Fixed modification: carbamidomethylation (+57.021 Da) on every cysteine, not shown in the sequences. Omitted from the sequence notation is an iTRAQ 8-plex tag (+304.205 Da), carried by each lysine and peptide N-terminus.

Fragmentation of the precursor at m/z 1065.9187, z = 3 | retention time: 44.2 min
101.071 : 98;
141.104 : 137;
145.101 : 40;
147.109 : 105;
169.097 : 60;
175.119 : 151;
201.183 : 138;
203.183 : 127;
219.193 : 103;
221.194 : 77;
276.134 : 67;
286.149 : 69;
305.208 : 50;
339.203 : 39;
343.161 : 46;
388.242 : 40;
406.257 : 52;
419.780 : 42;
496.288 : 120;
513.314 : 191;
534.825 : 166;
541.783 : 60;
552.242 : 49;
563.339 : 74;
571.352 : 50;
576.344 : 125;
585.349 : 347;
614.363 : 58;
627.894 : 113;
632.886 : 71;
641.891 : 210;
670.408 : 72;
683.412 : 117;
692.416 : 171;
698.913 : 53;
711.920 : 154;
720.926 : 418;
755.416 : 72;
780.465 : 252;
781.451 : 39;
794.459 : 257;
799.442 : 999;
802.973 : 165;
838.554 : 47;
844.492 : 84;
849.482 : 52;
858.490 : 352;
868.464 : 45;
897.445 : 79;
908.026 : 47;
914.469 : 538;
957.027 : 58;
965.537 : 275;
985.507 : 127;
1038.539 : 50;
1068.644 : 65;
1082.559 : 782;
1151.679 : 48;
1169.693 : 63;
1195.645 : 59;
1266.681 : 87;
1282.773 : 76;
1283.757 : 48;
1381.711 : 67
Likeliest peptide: TKTETITGFQVDAIPAN[+0.9840]GQTPIQR, firm, 99%
Error: -1.7 ppm | Protein match: Fibronectin (FN1, A0A452FJK2) | Species: Capra hircus | Measured neutral mass: 3194.734 Da | Order taken from the database: T3-E4, G18-Q19, P21-Q23
Assigned peaks:
101.07 → immonium Q
169.10 → int. PA
175.12 → y1
276.13 → int. FQ
286.15 → y2-17
339.20 → int. PIQ
343.16 → int. QVD
406.26 → b1
419.78 → b2^2+
496.29 → y4-17
513.31 → y4
534.83 → b4^2+
541.78 → y10^2+
576.34 → b5-18^2+
585.35 → b5^2+
614.36 → y5
632.89 → b6-18^2+
641.89 → b6^2+
683.41 → b7-18^2+
692.42 → b7^2+
711.92 → b8-18^2+
720.93 → b8^2+
794.46 → b9^2+
799.44 → y7
838.55 → b2
849.48 → b10-18^2+
858.49 → b10^2+
897.45 → y8-17
908.03 → b11^2+
914.47 → y8
957.03 → b12-17^2+
965.54 → b12^2+
985.51 → y9
1068.64 → b4
1082.56 → y10
1151.68 → b5-18
1169.69 → b5
1195.65 → y11
1266.68 → y12
1282.77 → b6
1381.71 → y13

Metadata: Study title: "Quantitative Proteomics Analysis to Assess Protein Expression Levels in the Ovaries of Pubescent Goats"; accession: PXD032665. Organism: Capra hircus. Experimental condition: strain: Anhui white goat; material: ovary; itraq mix: prepubertal and pubertal ovaries. Digestion: trypsin. The measurements were made on Q Exactive HF.